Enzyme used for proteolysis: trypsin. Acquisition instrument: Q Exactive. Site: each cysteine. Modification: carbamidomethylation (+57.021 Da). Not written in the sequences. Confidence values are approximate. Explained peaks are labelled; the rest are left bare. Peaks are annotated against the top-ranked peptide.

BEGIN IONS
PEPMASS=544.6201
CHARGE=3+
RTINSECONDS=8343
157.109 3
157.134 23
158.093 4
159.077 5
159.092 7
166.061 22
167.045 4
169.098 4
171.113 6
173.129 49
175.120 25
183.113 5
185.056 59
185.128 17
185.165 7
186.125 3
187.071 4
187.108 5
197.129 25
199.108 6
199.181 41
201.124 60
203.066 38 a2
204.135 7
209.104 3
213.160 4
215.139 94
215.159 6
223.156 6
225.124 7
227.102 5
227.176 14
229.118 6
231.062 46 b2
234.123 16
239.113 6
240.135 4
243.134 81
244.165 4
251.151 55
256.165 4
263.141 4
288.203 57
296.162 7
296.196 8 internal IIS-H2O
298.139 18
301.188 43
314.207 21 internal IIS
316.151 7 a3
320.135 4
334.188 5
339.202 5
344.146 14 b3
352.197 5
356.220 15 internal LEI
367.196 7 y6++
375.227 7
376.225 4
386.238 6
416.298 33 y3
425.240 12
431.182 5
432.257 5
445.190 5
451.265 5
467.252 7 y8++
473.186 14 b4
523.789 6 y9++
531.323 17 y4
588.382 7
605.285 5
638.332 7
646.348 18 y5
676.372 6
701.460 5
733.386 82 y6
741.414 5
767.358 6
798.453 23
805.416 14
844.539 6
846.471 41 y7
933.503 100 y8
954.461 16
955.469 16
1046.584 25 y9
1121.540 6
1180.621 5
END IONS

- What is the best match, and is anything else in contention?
  DDLEIISISDDLRK [99%]

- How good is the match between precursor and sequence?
  Theoretical m/z 544.6211; mass error -1.8 ppm.

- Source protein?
  N-acetyl-gamma-glutamyl-phosphate reductase, urea cycle (AGPR, B8BUF7, Thalassiosira pseudonana), residues 65 to 78.